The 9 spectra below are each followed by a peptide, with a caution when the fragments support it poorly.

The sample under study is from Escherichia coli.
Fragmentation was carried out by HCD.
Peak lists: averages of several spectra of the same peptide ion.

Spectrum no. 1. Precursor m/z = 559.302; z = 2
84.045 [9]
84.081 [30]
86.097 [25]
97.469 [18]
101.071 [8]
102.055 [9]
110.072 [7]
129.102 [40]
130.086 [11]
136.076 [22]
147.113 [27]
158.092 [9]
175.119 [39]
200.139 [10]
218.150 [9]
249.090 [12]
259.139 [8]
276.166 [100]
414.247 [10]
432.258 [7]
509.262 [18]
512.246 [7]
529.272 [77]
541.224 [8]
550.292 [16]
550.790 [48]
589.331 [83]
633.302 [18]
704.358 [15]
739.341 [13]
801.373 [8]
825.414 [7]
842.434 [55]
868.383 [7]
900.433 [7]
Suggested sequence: RSAVN[Deamidated]AIETR (probable, 90%)
Fragment ions:
ion	m/z
y2	276.166
y5	589.331
b5	529.272
b8	842.434
precursor-NH3++	550.790
y1	175.119
immonium L/I	86.097
precursor-H2O++	550.292
y6	704.358
b4	414.247
immonium E	102.055
y1-NH3	158.092
immonium E-H2O	84.045
y2-NH3	259.139
b5-NH3	512.246
b8-NH3	825.414

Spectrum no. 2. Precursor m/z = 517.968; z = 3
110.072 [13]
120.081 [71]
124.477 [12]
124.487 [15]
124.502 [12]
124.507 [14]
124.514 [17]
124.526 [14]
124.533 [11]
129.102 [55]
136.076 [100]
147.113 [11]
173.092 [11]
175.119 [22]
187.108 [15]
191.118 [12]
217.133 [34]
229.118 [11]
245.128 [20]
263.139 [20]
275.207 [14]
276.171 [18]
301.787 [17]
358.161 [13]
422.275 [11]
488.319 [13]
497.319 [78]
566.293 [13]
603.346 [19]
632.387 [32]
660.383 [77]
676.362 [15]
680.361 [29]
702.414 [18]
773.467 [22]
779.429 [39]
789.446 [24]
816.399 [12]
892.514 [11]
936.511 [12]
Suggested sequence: RLINYLVEEFKK (confident, 99%)
Fragment ions:
ion	m/z
immonium Y	136.076
b4	497.319
b5	660.383
immonium F	120.081
y1-H2O	129.102
y6	779.429
a5	632.387
y5	680.361
b6	773.467
FK internal	276.171
y2	275.207
VEE internal	358.161
y3	422.275
VE internal	229.118
y7	892.514
y1	147.113

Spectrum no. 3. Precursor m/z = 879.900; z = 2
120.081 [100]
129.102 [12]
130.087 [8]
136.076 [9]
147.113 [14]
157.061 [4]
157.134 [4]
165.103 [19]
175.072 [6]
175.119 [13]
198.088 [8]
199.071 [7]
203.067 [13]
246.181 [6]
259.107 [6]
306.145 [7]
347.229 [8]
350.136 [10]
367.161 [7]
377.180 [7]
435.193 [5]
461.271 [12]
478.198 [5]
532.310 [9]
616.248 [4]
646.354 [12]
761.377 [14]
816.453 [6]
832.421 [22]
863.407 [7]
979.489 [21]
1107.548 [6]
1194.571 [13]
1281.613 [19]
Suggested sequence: SDFQSSQFADNANTVK (confident, 99%)
Fragment ions:
ion	m/z
immonium F	120.081
y8	832.421
y9	979.489
y12	1281.613
y7	761.377
y1	147.113
b2	203.067
y11	1194.571
y1-H2O	129.102
y6	646.354
y4	461.271
b3	350.136
y5	532.310
y3	347.229
y1-NH3	130.087
a2	175.072
y10	1107.548
y2	246.181
b4	478.198

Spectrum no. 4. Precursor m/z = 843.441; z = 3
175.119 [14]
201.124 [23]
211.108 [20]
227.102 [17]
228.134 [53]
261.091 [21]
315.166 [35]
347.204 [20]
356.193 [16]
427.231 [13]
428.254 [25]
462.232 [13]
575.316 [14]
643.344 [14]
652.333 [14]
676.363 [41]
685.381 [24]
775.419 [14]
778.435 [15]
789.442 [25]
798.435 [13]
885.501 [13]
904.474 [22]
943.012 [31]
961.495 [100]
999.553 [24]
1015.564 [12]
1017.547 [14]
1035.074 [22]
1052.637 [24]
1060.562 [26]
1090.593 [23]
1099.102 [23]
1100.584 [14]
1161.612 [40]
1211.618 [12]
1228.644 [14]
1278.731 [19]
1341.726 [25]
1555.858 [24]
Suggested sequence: SIN[Deamidated]LLEQPEAGTITVGDITIDTAR (possible, 55%); alternatively SINLLEQ[Deamidated]PEAGTITVGDITIDTAR (unlikely, 35%)
These differ only in where the modification sits.
Fragment ions (top candidate):
ion	m/z
y9	961.495
y6	676.363
y11	1161.612
y10	1060.562
y7	789.442
b2	201.124
y8	904.474
y3	347.204
y1	175.119
y5	575.316
y4	462.232

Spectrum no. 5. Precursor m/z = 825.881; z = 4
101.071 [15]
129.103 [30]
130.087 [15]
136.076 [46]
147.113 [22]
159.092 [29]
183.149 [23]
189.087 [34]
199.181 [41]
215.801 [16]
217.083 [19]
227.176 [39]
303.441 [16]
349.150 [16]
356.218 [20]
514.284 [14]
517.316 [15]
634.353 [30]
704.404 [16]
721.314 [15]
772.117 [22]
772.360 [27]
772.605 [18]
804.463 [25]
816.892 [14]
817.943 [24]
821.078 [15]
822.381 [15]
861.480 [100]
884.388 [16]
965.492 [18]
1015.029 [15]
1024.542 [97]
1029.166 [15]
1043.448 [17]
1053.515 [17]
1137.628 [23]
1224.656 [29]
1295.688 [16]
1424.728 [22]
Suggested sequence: SEPIKGDVLNYDEVM[Oxidation]ERMDHFM[Oxidation]DWLAK (unlikely, 25%); alternatively SEPIKGDVLNYDEVMERM[Oxidation]DHFM[Oxidation]DWLAK (unlikely, 20%); alternatively SEPIKGDVLNYDEVM[Oxidation]ERM[Oxidation]DHFMDWLAK (unlikely, 15%)
These differ only in where the modification sits.
Fragment ions (top candidate):
ion	m/z
immonium Y	136.076
a2	189.087
y1-H2O	129.103
immonium W	159.092
y1	147.113
b2	217.083
b18-NH3++	1053.515
y4	517.316
y1-NH3	130.087

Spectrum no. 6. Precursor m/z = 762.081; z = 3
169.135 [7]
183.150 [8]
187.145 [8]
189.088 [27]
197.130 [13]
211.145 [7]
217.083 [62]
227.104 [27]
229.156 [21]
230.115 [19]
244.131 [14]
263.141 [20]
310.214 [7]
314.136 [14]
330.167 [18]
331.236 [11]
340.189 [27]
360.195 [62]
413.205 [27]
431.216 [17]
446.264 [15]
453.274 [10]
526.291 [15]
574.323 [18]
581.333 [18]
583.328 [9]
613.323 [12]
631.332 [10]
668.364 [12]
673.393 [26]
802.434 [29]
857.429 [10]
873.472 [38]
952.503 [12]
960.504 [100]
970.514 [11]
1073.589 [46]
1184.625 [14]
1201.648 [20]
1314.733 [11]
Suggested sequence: SELTLSPELLQISAEVQDALK (confident, 99%)
Fragment ions:
ion	m/z
y9	960.504
b2	217.083
y10	1073.589
y8	873.472
y7	802.434
PE internal	227.104
PEL internal	340.189
a2	189.088
b4-H2O	413.205
y6	673.393
y11	1201.648
y5	574.323
PELLQ internal	581.333
b3	330.167
b4	431.216
y4	446.264
b5-H2O	526.291
y11-NH3	1184.625
SPE internal	314.136
b9-H2O	952.503
b6-H2O	613.323
y3	331.236
y12	1314.733
b9	970.514
b6	631.332
PELL internal	453.274
b8	857.429

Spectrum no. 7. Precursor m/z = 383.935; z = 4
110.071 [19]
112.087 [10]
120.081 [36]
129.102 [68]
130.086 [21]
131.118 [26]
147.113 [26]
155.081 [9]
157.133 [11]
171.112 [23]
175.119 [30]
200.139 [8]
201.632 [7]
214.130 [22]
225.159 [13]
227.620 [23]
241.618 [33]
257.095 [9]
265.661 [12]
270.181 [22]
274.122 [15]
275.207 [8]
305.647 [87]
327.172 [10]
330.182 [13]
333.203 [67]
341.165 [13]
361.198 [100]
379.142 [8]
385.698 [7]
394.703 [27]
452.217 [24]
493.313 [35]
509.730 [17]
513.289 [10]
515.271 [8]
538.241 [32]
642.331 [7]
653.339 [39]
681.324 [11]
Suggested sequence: RGFPGDDEEAQRR (confident, 99%)
Fragment ions:
ion	m/z
b3	361.198
a3	333.203
immonium F	120.081
y9++	538.241
y1	175.119
y6++	394.703
y7++	452.217
b2	214.130
y8++	509.730
y5++	330.182
y4++	265.661
y4-NH3	513.289
immonium R-NH3	112.087
PG internal	155.081
b5	515.271
y6-H2O++	385.698
y5-NH3	642.331

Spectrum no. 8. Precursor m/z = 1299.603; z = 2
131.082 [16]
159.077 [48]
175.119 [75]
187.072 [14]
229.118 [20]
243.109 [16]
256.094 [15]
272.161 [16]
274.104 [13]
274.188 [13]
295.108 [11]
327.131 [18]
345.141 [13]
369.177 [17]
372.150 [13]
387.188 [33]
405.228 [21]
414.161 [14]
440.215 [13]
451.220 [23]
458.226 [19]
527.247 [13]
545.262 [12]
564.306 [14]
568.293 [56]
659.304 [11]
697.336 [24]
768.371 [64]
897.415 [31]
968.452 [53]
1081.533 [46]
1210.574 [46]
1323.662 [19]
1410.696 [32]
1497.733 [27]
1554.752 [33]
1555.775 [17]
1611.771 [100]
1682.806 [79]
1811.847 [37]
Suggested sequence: SALDASNQEAGGSSIELAEAEYMVR (confident, 99%)
Fragment ions:
ion	m/z
y15	1611.771
y16	1682.806
y1	175.119
y6	768.371
y4	568.293
y8	968.452
b2	159.077
y10	1210.574
y9	1081.533
y17	1811.847
b4	387.188
y14	1554.752
y12	1410.696
y7	897.415
y13	1497.733
y5	697.336
y3	405.228
LD internal	229.118
y11	1323.662
b5	458.226
y14 M+1	1555.775
b4-H2O	369.177
NQ internal	243.109
a2	131.082
b3	272.161
DAS-H2O internal	256.094
DA internal	187.072
y2	274.188
b6-H2O	527.247
DAS internal	274.104
NQE internal	372.150
b5-H2O	440.215
b6	545.262
b7	659.304
YM internal	295.108

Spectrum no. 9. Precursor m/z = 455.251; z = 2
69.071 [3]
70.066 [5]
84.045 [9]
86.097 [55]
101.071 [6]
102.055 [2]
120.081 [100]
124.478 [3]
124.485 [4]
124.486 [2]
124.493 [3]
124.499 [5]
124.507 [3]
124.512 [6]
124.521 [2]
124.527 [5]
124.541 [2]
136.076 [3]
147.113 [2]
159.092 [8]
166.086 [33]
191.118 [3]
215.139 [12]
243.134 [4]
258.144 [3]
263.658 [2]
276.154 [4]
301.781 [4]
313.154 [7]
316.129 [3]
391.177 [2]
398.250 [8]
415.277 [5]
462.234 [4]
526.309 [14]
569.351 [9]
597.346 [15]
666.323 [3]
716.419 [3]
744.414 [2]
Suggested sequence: RIQQAFF (probable, 95%)
Fragment ions:
ion	m/z
immonium F	120.081
immonium L/I	86.097
y1	166.086
b5	597.346
b4	526.309
a5	569.351
immonium Q-NH3	84.045
b3	398.250
y2	313.154
immonium Q	101.071
a6	716.419
b6	744.414
b4++	263.658